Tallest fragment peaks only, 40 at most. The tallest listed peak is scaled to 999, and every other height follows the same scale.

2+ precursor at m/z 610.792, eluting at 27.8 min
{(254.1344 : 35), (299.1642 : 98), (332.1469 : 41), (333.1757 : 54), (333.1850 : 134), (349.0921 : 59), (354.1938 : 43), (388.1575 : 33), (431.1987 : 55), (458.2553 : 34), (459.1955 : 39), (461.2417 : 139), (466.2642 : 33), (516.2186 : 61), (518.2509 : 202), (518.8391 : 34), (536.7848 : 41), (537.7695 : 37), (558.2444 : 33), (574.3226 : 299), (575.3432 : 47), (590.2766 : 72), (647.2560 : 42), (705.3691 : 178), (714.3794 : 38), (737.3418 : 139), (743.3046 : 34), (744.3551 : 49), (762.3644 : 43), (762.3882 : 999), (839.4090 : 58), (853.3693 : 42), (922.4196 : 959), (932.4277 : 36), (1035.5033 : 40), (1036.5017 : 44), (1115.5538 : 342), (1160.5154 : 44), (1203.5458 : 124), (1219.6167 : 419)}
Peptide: ANIC(cam)GMIQGTR
Reliability: 0.99
Mods: carbamidomethylation on C4 | Bond coverage: 7 of 10 | Protein match: Meprin A subunit alpha (MEP1A, Q16819) | Organism: Homo sapiens | Measured neutral mass: 1219.569 Da
Matched peaks:
b3 299.1642
y3 333.1850
b4 459.1955
y4 461.2417
b5 516.2186
y9(2+) 518.2509
y5 574.3226
b6 647.2560
y6 705.3691
b7-NH3 743.3046
y7 762.3882
y8 922.4196
y9 1035.5033
y9 13C 1036.5017

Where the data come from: Digestion enzyme: trypsin.